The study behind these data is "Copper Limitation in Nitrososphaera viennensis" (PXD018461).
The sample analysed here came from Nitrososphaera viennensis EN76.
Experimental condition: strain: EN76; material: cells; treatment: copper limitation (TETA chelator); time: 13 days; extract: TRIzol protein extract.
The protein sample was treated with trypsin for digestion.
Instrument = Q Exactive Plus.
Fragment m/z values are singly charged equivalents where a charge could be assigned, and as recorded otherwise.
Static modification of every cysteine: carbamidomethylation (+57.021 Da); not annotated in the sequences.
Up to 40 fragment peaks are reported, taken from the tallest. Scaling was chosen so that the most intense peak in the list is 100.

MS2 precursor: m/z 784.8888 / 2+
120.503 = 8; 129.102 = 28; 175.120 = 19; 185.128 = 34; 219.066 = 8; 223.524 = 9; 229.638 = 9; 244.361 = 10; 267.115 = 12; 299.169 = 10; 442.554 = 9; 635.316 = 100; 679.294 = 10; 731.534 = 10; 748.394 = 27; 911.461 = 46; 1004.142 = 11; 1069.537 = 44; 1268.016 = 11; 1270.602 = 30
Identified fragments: {"175.12": "y1", "635.32": "y5", "748.39": "y6", "911.46": "y7", "1069.54": "y9", "1270.60": "y11", "185.13": "b2", "299.17": "b3"}
First choice: IANSNGTYLPYEAR
Confidence in the match: firm, 99%
Modifications: none
Formula: C69H105N19O23
Calculated mass: 1567.7631 Da
Share of listed intensity explained: 69%
Bonds covered: 7 of 13
Observed mass: 1567.763 Da